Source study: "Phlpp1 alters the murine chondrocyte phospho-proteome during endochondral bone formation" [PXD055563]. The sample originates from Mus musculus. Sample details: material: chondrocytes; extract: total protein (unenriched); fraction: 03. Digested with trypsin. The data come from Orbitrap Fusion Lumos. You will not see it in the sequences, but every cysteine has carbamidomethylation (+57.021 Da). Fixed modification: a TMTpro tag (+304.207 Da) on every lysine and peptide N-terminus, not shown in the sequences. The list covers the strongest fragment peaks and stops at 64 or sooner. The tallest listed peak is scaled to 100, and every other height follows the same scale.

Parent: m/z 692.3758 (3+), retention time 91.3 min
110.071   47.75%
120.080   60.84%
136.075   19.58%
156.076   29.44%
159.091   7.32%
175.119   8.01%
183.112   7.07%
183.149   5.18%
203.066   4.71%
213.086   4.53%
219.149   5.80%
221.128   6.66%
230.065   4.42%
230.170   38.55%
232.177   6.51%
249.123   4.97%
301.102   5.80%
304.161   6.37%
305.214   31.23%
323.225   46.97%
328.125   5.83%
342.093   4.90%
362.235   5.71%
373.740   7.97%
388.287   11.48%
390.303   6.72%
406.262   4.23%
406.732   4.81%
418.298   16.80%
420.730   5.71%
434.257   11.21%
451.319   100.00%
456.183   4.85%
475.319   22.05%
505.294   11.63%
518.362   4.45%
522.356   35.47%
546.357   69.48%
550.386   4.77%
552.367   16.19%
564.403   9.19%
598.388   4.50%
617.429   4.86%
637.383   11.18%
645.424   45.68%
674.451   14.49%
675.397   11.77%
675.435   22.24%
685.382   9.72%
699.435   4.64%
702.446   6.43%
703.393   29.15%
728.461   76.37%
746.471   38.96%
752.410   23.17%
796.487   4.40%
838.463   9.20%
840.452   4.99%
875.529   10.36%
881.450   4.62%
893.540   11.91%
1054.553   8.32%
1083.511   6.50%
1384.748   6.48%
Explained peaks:
- 451.319: y1
- 522.356: y2
- 637.383: y3
- 752.410: y4
- 881.450: y5
- 1083.511: y7
- 362.235: b1
- 475.319: b2
- 546.357: b3
- 645.424: b4
- 746.471: b5
- 893.540: b6
- 728.461: b5-H2O
- 875.529: b6-H2O
- 518.362: a3
- 617.429: a4
- 203.066: int(SD)
- 221.128: int(TF-CO)
- 249.123: int(TF)
- 120.080: Imm-F
- 305.214: whole tag
ID: GLAVTFVSDEN(deam)DAK
Conf.: confident, 99%
Runners-up: none close
Modifications: deamidation on N11
Formula: C79[13C]14H149N17[15N]4O31
Intensity explained: 53%
Organism: Mus musculus
Precursor neutral mass: 2074.106 Da